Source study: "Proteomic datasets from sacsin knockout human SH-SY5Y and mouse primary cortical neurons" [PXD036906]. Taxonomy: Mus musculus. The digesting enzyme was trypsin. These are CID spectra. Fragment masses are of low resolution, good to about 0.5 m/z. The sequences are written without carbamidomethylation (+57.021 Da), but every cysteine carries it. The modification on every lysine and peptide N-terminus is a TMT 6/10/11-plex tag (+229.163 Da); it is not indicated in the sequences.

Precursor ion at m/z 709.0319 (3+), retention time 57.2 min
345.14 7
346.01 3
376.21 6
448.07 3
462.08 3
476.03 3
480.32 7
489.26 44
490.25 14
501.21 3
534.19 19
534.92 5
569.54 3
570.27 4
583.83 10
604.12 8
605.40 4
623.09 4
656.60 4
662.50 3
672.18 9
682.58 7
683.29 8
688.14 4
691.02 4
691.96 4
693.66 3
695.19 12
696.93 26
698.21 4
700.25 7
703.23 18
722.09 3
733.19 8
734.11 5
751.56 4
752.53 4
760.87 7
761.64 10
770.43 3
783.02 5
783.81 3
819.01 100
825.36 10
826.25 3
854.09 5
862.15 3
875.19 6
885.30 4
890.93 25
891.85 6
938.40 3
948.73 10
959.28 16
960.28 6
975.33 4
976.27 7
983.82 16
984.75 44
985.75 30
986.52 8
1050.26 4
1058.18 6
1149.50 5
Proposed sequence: DMFCAGRVPEEDLK 99%
PTMs: only the fixed ones
Chemical formula: C86[13C]8H151N21[15N]2O28S2
Mass error: -0.5 ppm
Bond coverage: 12 of 13
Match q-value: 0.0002
Organism: Mus musculus
Stretches of unproven order: G6-R7
Peak annotations: 376.21 -> y1, 489.26 -> y2, 604.12 -> y3, 733.19 -> y4, 862.15 -> y5, 959.28 -> y6, 672.18 -> y10^2, 825.36 -> y12^2, 890.93 -> y13^2, 345.14 -> b1, 476.03 -> b2, 623.09 -> b3, 783.02 -> b4, 854.09 -> b5, 534.19 -> b7^2, 583.83 -> b8^2, 696.93 -> b10^2, 761.64 -> b11^2, 819.01 -> b12^2, 875.19 -> b13^2, 703.23 -> precursor-18^3, 490.25 -> y2 isotope, 734.11 -> y4 isotope, 960.28 -> y6 isotope